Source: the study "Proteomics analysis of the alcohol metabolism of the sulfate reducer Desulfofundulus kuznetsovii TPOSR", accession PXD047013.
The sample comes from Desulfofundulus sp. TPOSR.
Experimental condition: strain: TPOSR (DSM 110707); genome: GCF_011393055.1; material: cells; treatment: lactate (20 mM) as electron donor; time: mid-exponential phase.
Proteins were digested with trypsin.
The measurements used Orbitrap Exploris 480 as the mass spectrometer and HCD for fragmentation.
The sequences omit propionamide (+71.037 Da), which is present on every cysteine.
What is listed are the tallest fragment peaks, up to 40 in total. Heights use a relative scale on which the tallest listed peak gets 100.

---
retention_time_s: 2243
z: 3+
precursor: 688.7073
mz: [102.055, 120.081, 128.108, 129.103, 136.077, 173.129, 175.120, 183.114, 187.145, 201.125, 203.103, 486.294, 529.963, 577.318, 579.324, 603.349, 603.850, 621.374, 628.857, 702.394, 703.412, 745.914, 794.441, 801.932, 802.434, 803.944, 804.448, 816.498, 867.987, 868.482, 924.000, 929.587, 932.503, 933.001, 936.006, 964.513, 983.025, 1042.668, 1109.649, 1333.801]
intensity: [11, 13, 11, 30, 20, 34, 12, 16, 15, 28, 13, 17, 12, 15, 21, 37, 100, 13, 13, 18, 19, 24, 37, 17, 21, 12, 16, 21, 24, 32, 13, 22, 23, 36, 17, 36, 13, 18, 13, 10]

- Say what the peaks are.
  y6 (703.412) | y7 (816.498) | y8 (929.587) | y9 (1042.668) | y11 (1333.801) | y14²⁺ (803.944) | y16²⁺ (867.987) | y17²⁺ (932.503) | y18²⁺ (983.025) | b2 (201.125) | y1-H2O (129.103) | y17-NH3²⁺ (924.000) | b2-H2O (183.114) | a2 (173.129) | E immonium (102.055) | Y immonium (136.077) | y14²⁺+i (804.448) | y16²⁺+i (868.482) | y17²⁺+i (933.001)

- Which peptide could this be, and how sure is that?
  VTEGAGSEYQIILTRIEGK (prob. 0.99)

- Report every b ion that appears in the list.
  b2.